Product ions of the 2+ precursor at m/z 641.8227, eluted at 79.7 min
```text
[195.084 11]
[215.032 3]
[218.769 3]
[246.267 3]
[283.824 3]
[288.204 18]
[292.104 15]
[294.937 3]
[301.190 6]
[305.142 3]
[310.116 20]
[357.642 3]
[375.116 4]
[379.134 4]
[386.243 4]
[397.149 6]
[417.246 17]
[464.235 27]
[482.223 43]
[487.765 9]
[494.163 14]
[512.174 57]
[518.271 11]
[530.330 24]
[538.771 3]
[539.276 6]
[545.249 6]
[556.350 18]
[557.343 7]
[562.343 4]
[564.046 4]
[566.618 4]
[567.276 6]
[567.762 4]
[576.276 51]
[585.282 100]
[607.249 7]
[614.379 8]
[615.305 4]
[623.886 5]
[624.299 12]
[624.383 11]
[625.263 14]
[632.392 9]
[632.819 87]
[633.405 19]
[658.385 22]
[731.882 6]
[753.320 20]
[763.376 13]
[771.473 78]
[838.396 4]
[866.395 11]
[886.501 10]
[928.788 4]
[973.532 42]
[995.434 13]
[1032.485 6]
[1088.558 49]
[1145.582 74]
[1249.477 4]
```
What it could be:
  HGDSDLQLERI	0.99
Mods: none
Monoisotopic mass: 1281.6313 Da
Share of listed intensity explained: 63%
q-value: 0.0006
Neutral mass: 1281.631 Da
Residues the ladder does not order: none
Ion assignments: 288.20 = y2, 292.10 = b3-H2O, 310.12 = b3, 375.12 = int GDSD, 379.13 = b4-H2O, 386.24 = y6(2+), 397.15 = b4, 417.25 = y3, 494.16 = b5-H2O, 512.17 = b5, 530.33 = y4, 567.28 = b10-H2O(2+), 567.76 = b10-NH3(2+), 576.28 = b10(2+), 607.25 = b6-H2O, 625.26 = b6, 632.82 = precursor-H2O(2+), 658.39 = y5, 753.32 = b7, 771.47 = y6, 866.40 = b8, 886.50 = y7, 973.53 = y8, 995.43 = b9, 1088.56 = y9, 1145.58 = y10

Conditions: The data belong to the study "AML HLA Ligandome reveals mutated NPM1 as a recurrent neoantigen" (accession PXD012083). The sample was prepared from Homo sapiens. The samples were not digested with a protease. Fragmentation = CID.